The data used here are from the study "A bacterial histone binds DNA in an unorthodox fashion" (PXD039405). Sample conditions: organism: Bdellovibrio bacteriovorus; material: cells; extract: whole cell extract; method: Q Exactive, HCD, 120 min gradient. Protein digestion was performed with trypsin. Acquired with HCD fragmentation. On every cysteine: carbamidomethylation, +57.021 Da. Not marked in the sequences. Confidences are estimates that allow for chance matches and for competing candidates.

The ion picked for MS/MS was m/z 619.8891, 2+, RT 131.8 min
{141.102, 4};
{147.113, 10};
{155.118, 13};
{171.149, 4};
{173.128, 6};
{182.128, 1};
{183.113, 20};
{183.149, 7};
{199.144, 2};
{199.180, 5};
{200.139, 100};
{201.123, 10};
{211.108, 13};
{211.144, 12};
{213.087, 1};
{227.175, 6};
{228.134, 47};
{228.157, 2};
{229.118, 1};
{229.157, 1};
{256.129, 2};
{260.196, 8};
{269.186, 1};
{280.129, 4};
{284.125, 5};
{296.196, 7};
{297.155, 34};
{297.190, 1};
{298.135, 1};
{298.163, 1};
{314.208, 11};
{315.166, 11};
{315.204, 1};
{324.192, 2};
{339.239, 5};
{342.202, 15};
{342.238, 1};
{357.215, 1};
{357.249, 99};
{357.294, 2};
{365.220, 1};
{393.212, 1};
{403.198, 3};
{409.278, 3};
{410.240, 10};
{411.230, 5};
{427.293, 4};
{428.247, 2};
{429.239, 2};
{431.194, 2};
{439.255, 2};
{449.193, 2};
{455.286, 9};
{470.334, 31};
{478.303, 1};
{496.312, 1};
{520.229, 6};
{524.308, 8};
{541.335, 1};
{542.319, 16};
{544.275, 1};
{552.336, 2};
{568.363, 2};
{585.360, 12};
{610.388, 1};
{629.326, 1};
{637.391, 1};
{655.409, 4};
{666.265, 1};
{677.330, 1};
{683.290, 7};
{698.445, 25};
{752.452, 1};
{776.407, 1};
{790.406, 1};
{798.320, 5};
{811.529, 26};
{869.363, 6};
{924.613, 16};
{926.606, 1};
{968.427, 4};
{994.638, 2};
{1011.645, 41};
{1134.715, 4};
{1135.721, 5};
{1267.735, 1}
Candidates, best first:
#1 NLSLILDIPLK | 99%
Modified residues: none
Chemical formula: C58H103N13O16
Calculated monoisotopic mass: 1237.7646 Da
Error: -0.7 ppm
Matched intensity: 81%
Bonds covered: 9 of 10
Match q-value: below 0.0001
Protein: Flagellar motor switch protein FliN (B9G79_02810, A0A1Z3N527)
Observed mass: 1237.764 Da
Peak labels:
m/z 147.113: y1
m/z 173.128: internal LS-28
m/z 183.113: internal LS-18
m/z 183.149: internal IP-28
m/z 199.180: internal LI-28
m/z 200.139: a2
m/z 201.123: internal LS
m/z 211.108: b2-17
m/z 211.144: internal IP
m/z 227.175: internal LI
m/z 228.134: b2
m/z 229.118: internal LD
m/z 260.196: y2
m/z 296.196: internal LSL-18
m/z 297.155: b3-18
m/z 314.208: internal LSL
m/z 315.166: b3
m/z 339.239: y3-18
m/z 342.202: internal ILD
m/z 357.249: y3
m/z 410.240: b4-18
m/z 427.293: internal LSLI
m/z 428.247: b4
m/z 439.255: internal LDIP
m/z 455.286: internal LILD
m/z 470.334: y4
m/z 524.308: b5-17
m/z 541.335: b5
m/z 585.360: y5
m/z 637.391: b6-17
m/z 698.445: y6
m/z 811.529: y7
m/z 924.613: y8
m/z 1011.645: y9
Likely interfering peptide: VVFPDAFIVADYACNR [z=3] - b2 199.144, y3 449.193, y4 520.229, b6 629.326, y5 683.290, y6 798.320, y7 869.363, y8 968.427